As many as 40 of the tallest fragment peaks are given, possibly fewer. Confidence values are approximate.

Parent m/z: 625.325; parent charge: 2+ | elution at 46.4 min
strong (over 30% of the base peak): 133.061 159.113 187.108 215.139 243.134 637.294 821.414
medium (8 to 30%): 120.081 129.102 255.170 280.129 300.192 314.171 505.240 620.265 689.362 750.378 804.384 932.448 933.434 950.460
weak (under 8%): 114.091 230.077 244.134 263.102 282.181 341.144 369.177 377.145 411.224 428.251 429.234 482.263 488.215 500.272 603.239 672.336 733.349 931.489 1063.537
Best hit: SVIEALKDNFN
Confidence: 0.99
Calculated monoisotopic mass: 1248.6350 Da; Explained intensity: 86%; Backbone bonds with an ion: 7 of 10; Taxon: Homo sapiens; Neutral mass: 1248.635 Da
Peak identities: [(120.081, "immonium F"), (133.061, "y1+"), (159.113, "a2+"), (187.108, "b2+"), (215.139, "int(IE-CO)"), (230.077, "int(DN)"), (243.134, "int(IE)"), (263.102, "y2-NH3+"), (280.129, "y2+"), (282.181, "b3-H2O+"), (300.192, "b3+"), (314.171, "int(IEA)"), (377.145, "y3-NH3+"), (411.224, "b4-H2O+"), (428.251, "int(ALKD)"), (429.234, "b4+"), (482.263, "b5-H2O+"), (500.272, "b5+"), (505.240, "int(KDNF)"), (620.265, "y5-NH3+"), (637.294, "y5+"), (733.349, "y6-NH3+"), (750.378, "y6+"), (804.384, "y7-NH3+"), (821.414, "y7+"), (932.448, "y8-H2O+"), (933.434, "y8-NH3+"), (950.460, "y8+"), (1063.537, "y9+")]

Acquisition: Organism(s): Homo sapiens. Fragmented using HCD.